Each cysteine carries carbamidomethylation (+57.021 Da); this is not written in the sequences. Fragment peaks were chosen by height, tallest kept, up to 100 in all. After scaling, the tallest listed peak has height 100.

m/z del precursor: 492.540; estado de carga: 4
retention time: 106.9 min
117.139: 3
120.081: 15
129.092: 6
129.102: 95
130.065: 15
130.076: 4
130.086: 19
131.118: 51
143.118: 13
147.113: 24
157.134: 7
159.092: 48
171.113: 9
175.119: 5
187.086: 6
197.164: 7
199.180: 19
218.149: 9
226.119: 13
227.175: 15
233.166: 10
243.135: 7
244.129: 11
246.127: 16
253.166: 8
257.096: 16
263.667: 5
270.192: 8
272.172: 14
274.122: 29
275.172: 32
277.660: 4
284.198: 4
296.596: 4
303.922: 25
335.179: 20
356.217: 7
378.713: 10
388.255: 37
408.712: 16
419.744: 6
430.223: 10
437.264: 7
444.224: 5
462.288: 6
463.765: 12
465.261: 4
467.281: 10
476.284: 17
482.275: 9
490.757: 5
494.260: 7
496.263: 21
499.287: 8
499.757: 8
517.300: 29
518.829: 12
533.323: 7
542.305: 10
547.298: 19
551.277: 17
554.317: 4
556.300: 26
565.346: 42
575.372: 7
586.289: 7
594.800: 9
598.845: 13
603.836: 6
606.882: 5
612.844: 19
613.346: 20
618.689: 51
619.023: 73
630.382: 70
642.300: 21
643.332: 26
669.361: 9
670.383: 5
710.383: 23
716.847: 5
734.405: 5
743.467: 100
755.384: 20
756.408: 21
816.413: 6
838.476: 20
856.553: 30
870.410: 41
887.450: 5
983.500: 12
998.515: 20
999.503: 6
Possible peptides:
#1 LCLRPDIDKILLEIGAK: firm
Theoretical neutral mass: 1966.1285 Da
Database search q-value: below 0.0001
Protein match: 1-phosphatidylinositol 4,5-bisphosphate phosphodiesterase beta-3 (Plcb3, P51432)
Residues: 220-236
Neutral mass: 1966.131 Da
Stretches of unproven order: L3-D6, I7-D8
Annotation:
147.113	y1
218.149	y2
275.172	y3
388.255	y4
517.300	y5
630.382	y6
743.467	y7
856.553	y8
606.882	y11++
565.346	y15+++
618.689	y16+++
274.122	b2
755.384	b6
983.500	b8
556.300	b9++
612.844	b10++
129.102	y1-H2O
130.086	y1-NH3
499.287	y5-H2O
547.298	b9-H2O++
603.836	b10-H2O++
838.476	b14-NH3++
246.127	a2
356.217	internal LLE
430.223	internal CLR
482.275	internal LRPD
613.346	b10++ 13C
619.023	y16+++ 13C

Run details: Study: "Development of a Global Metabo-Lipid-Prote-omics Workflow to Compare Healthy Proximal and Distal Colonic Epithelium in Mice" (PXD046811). Sample origin: Mus musculus. Sample details: genotype: wild type; health: healthy. The protease here was trypsin. Which instrument and fragmentation? Q Exactive HF-X and HCD.